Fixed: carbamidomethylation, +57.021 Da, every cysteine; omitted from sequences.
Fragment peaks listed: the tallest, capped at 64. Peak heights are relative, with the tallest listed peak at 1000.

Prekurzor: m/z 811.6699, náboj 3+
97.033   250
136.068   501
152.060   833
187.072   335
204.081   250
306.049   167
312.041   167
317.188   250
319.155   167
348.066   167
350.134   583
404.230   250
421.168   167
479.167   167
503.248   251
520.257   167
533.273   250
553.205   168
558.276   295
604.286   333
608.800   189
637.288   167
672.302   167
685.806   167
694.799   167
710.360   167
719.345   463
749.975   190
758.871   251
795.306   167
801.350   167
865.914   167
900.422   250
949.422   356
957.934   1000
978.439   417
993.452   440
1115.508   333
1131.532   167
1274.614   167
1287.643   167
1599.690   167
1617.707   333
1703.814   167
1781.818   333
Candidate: ADYADS(ph)LTENGTHGSDSVESAAR (0.75); ADYADSLT(ph)ENGTHGSDSVESAAR (0.20)
These differ only in where the modification sits.
Protein match: Nucleoside diphosphate kinase (ndk, P0A764); Residues: 105-127; Organism: Escherichia coli
Assigned peaks for the leading candidate: 317.188 y3 | 404.230 y4 | 533.273 y5 | 978.439 y10 | 1115.508 y11 | 637.288 y13++ | 1617.707 y16 | 865.914 y17++ | 187.072 b2 | 350.134 b3 | 421.168 b4 | 685.806 y14-NH3++ | 1599.690 y16-H2O | 900.422 y18-H3PO4++ | 957.934 y19-H3PO4++ | 993.452 y20-H3PO4++

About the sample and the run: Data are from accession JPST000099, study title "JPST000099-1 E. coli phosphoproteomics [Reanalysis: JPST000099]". Organism: Escherichia coli. Recorded for this sample: extract: phosphopeptide enrichment. enzyme=trypsin. The measurements were made on TripleTOF 5600.